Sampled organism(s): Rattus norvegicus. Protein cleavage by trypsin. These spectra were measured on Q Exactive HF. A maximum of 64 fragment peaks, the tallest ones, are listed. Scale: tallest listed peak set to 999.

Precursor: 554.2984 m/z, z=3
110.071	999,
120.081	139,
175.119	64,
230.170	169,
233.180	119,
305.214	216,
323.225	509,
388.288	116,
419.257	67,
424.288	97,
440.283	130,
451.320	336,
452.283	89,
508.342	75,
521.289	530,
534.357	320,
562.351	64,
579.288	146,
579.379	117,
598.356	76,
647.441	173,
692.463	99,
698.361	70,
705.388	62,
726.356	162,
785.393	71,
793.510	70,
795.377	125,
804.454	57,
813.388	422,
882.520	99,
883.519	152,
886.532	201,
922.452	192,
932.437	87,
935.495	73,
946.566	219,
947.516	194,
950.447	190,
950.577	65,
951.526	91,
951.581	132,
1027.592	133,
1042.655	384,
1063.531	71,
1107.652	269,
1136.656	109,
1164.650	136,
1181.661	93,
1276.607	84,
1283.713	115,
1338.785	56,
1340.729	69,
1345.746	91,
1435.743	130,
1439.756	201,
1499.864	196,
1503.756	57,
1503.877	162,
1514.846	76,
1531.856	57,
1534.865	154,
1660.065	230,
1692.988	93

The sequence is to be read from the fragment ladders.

The uncharged mass of the precursor at m/z 554.2984 (3+) is 1659.873 Da.

b series from the N-terminal end, starting value H+ (1.007):
b1 419.257: +418.250 = N with the terminal +304.21
b2 579.288: +160.031 = C(+57.02)
b3 726.356: +147.068 = F
b4 813.388: +87.032 = S
b5 950.447: +137.059 = H
b6 1063.531: +113.084 = L/I
From the end of the b ladder to the whole peptide (MH+, less water): 579.34 = a gap, perhaps K(+304.21) + M(+15.99)

Partial sequence: [TMTpro]-NC[Carbamidomethyl]FSHL{579.34}. Each L may be isoleucine.

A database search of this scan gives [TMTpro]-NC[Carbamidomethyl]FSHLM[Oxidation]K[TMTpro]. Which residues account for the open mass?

M[Oxidation]K[TMTpro] accounts for the 579.34 gap (calc. 579.338).
Peptide mass: 1659.872 Da (calculated).

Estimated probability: 99%
Annotated peaks:
y1 451.32
y2 598.36
b1 419.26
b2 579.29
b3 726.36
b4 813.39
b5 950.45
b6 1063.53
y2-CH4SO 534.36
y3-CH4SO 647.44
b4-H2O 795.38
b5-H2O 932.44
a3 698.36
a4 785.39
a5 922.45
Imm-H 110.07
Imm-F 120.08
whole tag 305.21